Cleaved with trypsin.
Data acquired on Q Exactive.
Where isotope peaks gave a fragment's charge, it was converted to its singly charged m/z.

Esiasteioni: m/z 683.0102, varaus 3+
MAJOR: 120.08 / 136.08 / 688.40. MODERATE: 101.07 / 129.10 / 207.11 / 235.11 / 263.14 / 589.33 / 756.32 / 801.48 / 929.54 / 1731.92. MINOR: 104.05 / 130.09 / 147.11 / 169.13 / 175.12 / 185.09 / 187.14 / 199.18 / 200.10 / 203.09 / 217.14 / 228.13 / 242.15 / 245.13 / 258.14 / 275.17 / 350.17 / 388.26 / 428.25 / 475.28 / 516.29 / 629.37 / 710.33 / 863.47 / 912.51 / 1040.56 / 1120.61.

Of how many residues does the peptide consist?
The peptide has 18 residues.

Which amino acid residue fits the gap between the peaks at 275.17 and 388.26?
Spacing 113.09 -> leucine or isoleucine (L/I), residue mass 113.08.

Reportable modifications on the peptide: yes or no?
Modifications to report: none.

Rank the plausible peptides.
YAFSTADYAQQLVNSLQK (99%)

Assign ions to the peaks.
101.07 Imm-Q; 120.08 Imm-F; 129.10 y1-H2O; 130.09 y1-NH3; 136.08 Imm-Y; 147.11 y1; 200.10 internal-AQ; 207.11 a2; 235.11 b2; 242.15 internal-QL; 258.14 y2-NH3; 275.17 y2; 388.26 y3; 475.28 y4; 589.33 y5; 688.40 y6; 756.32 b7; 801.48 y7; 912.51 y8-NH3; 929.54 y8; 1040.56 y9-NH3

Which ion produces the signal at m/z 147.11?
m/z 147.11 is identified as y1, representing the last residue (K), charge 1+.

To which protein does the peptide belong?
Uncharacterized protein (Tb11.02.0010, Q386R9), residues 197 to 214.

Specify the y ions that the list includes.
y1, y2, y3, y4, y5, y6, y7 and y8.

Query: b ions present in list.
b2 and b7.